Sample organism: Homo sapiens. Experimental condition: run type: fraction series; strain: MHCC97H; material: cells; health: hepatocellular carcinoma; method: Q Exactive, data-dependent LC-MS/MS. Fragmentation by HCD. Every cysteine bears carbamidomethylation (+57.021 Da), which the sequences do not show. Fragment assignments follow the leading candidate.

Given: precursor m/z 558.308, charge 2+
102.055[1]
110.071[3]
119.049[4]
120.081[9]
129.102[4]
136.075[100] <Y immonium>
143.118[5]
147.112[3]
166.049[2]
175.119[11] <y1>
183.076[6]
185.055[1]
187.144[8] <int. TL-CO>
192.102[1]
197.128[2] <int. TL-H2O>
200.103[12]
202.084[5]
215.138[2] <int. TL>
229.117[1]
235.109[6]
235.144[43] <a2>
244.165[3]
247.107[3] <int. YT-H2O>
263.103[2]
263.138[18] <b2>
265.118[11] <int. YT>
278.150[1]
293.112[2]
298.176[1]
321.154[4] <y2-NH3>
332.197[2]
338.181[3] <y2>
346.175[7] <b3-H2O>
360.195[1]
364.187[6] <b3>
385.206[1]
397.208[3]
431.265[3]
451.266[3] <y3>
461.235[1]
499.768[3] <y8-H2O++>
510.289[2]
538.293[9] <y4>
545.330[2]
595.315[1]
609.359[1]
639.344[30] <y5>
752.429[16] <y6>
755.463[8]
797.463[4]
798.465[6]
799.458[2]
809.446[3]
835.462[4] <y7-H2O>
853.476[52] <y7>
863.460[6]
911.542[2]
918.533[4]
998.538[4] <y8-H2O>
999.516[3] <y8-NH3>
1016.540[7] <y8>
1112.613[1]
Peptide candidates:
1) VYTLTSLYR [0.99]
PTMs: none | Calculated monoisotopic mass: 1114.6023 Da | Species: Homo sapiens | Measured neutral mass: 1114.601 Da | Residues whose order the peaks leave open: none